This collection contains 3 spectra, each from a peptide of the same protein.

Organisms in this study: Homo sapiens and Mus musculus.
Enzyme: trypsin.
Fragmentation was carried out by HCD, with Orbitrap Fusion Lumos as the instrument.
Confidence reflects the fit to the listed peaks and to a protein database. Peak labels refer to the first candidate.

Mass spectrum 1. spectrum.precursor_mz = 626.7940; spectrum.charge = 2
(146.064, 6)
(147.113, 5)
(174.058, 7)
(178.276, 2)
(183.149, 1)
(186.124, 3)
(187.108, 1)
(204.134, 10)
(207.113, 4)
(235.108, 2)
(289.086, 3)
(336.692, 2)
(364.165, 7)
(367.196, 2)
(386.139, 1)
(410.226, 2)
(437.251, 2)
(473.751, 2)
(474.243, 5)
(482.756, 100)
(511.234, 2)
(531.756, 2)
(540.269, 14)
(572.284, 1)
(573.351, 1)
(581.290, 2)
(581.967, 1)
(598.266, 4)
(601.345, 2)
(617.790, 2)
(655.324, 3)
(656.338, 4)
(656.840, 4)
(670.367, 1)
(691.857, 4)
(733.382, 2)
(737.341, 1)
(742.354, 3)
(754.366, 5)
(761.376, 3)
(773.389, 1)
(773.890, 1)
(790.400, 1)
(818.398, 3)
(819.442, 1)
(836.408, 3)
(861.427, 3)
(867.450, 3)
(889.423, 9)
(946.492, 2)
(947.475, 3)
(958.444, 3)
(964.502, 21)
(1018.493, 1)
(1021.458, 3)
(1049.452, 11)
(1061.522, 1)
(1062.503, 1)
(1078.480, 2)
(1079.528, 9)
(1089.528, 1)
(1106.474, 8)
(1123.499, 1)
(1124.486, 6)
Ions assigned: 146.064 (a1+), 147.113 (y1+), 174.058 (b1+), 186.124 (y2-H2O+), 187.108 (y2-NH3+), 204.134 (y2+), 207.113 (internal SF-CO), 235.108 (internal SF), 289.086 (b2+), 364.165 (y3+), 386.139 (b3+), 473.751 (y8-H2O++), 474.243 (y8-NH3++), 482.756 (y8++), 511.234 (y4+), 531.756 (y9-NH3++), 540.269 (y9++), 598.266 (y5+), 601.345 (internal PIRSF), 617.790 (precursor-H2O++), 655.324 (b5+), 737.341 (y6-NH3+), 742.354 (b6+), 754.366 (y6+), 761.376 (internal PIRSFC(cam)), 861.427 (a7+), 867.450 (y7+), 889.423 (b7+), 946.492 (y8-H2O+), 947.475 (y8-NH3+), 964.502 (y8+), 1021.458 (a8+), 1049.452 (b8+), 1061.522 (y9-H2O+), 1062.503 (y9-NH3+), 1078.480 (a9+), 1079.528 (y9+), 1106.474 (b9+)
Match: (ac)-MDPIRSFC(cam)GK (99%)

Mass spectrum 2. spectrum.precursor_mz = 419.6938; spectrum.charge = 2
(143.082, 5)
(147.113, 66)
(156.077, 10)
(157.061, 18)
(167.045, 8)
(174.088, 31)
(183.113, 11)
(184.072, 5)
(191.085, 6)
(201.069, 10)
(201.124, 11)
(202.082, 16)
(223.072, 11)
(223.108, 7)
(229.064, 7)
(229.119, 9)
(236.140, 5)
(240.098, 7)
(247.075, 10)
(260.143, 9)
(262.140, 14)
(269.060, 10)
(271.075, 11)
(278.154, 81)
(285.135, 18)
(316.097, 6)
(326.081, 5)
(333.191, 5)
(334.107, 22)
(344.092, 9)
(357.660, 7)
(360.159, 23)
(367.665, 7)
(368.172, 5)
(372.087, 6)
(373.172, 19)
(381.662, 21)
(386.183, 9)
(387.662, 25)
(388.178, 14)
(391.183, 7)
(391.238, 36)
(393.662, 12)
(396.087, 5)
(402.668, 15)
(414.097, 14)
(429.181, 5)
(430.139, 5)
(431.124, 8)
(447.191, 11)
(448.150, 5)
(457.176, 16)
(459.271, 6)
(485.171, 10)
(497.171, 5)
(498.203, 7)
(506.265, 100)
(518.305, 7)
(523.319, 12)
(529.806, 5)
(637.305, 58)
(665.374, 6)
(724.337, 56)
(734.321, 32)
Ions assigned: 147.113 (y1+), 174.088 (a2+), 184.072 (b2-H2O+), 201.124 (internal DI-CO), 202.082 (b2+), 229.119 (internal DI), 247.075 (internal MD), 260.143 (y2-H2O+), 278.154 (y2+), 316.097 (b3-NH3+), 334.107 (internal SMD), 360.159 (internal MDI), 391.238 (y3+), 430.139 (b4-H2O+), 431.124 (b4-NH3+), 447.191 (internal SMDI), 448.150 (b4+), 506.265 (y4+), 637.305 (y5+), 724.337 (y6+)
Match: NSMDIMK (99%)

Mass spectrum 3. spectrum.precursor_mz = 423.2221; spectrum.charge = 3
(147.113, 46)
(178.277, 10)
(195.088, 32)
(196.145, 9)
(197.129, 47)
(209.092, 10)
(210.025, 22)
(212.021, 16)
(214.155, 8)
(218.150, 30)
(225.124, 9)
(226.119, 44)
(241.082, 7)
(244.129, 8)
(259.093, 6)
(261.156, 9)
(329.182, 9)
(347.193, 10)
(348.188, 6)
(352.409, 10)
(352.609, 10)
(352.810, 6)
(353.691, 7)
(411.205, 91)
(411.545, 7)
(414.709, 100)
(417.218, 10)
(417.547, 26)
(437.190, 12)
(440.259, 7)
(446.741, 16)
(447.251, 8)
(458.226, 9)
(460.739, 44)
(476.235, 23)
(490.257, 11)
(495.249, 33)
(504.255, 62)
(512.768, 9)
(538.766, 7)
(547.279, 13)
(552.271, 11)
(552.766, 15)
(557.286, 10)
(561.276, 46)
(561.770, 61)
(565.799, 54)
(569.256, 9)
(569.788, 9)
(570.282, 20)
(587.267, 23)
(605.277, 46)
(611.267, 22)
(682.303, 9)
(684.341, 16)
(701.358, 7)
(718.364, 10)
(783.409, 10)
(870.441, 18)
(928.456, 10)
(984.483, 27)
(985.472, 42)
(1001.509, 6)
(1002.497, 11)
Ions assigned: 147.113 (y1+), 195.088 (b2+), 244.129 (y2-NH3+), 261.156 (y2+), 348.188 (y3+), 353.691 (b6++), 411.205 (b7++), 417.218 (precursor-H2O+++), 417.547 (precursor-NH3+++), 437.190 (b4+), 447.251 (y4+), 460.739 (b8++), 495.249 (b9-H2O++), 504.255 (b9++), 552.271 (b10-H2O++), 552.766 (b10-NH3++), 557.286 (y10-NH3++), 561.276 (b10++), 565.799 (y10++), 701.358 (y6-NH3+)
Match: HGQNIRDVSNK (99%)

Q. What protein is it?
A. Spindle and kinetochore-associated protein 3 (SKA3, Q8IX90, Homo sapiens).

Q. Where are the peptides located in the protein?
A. MDPIRSFCGK (1-10), NSMDIMK (86-92), HGQNIRDVSNK (400-410).

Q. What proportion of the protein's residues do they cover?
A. Residues covered: 28; residues in the protein: 412; coverage: 7%.